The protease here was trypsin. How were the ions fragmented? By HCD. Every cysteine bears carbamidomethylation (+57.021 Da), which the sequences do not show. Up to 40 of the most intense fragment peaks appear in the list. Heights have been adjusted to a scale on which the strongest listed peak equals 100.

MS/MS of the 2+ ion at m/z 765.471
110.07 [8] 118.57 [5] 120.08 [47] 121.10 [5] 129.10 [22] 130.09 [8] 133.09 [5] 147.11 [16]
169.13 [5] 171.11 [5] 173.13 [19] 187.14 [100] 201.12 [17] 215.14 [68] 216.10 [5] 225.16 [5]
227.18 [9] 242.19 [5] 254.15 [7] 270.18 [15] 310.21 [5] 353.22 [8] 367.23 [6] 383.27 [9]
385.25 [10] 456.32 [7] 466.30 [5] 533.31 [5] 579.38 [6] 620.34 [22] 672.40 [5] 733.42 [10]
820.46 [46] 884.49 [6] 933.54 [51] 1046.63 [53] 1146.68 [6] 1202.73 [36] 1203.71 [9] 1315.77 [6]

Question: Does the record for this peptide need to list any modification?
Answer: Negative.

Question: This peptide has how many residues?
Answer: 14 residues.

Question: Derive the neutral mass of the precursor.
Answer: That works out to 1528.927 Da: (m/z − 1.00728) × 2.

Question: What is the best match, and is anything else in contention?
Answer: TLLGVILSISCLLK
Probability: 0.99

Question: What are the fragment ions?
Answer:
129.10 → y1-18
130.09 → y1-17
147.11 → y1
171.11 → internal LG
173.13 → internal LS-28
187.14 → a2
201.12 → internal LS
215.14 → b2
227.18 → internal LL
242.19 → y2-18
270.18 → internal LGV
310.21 → b3-18
367.23 → b4-18
383.27 → internal LLGV
385.25 → b4
466.30 → b5-18
533.31 → y4
579.38 → b6-18
620.34 → y5
733.42 → y6
820.46 → y7
933.54 → y8
1046.63 → y9
1202.73 → y11